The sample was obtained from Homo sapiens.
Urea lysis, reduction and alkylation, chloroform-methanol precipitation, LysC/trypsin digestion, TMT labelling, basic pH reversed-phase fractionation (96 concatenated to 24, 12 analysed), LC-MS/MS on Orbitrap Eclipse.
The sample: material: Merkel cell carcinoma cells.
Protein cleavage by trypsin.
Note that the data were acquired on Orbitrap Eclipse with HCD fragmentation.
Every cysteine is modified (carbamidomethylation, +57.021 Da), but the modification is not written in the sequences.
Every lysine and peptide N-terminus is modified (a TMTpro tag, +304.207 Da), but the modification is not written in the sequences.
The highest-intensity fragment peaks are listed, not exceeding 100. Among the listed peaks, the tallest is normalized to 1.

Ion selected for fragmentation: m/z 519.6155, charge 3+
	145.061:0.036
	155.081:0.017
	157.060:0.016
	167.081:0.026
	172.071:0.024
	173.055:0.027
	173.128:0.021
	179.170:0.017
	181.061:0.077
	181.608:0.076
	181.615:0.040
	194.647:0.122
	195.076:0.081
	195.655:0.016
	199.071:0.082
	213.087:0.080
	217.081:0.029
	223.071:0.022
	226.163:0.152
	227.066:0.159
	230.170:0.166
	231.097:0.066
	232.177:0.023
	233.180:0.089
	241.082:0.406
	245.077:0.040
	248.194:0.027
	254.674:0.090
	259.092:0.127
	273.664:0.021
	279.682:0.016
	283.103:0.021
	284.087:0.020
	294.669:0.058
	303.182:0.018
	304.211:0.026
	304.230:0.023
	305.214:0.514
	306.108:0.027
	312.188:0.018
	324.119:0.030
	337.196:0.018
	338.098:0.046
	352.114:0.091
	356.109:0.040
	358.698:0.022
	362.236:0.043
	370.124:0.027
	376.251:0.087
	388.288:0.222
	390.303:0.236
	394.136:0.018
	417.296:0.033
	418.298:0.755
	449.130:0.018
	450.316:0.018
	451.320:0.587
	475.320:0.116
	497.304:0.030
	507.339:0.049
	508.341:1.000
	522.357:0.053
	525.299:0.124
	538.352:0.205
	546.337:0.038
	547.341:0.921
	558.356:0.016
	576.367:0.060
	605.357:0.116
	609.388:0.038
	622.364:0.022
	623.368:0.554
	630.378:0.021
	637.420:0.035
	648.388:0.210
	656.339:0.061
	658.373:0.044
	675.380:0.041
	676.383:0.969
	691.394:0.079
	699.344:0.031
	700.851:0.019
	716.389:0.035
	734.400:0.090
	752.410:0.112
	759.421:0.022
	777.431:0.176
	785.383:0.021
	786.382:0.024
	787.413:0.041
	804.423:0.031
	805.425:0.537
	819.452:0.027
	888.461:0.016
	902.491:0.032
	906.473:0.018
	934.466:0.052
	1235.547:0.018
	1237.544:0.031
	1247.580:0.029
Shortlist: {"LEEEEDGK": 0.99}
Backbone bonds with an ion: 7 of 7
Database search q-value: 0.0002
Protein: DNA topoisomerase 1 (TOP1, P11387)
Protein positions: 165-172
Precursor neutral mass: 1555.825 Da
Order not fixed by the main ion series: none
Interpreted peaks: 145.061 (int. DG-CO) | 173.055 (int. DG) | 217.081 (int. ED-CO) | 226.163 (y1(2+)) | 227.066 (int. ED-H2O) | 231.097 (int. EE-CO) | 241.082 (int. EE-H2O) | 245.077 (int. ED) | 254.674 (y2(2+)) | 259.092 (int. EE) | 303.182 (y3-H2O(2+)) | 305.214 (tag ion) | 312.188 (y3(2+)) | 390.303 (a1) | 418.298 (b1) | 451.320 (y1) | 508.341 (y2) | 547.341 (b2) | 605.357 (y3-H2O) | 623.368 (y3) | 648.388 (a3) | 658.373 (b3-H2O) | 676.383 (b3) | 734.400 (y4-H2O) | 752.410 (y4) | 777.431 (a4) | 787.413 (b4-H2O) | 805.425 (b4) | 906.473 (a5) | 934.466 (b5)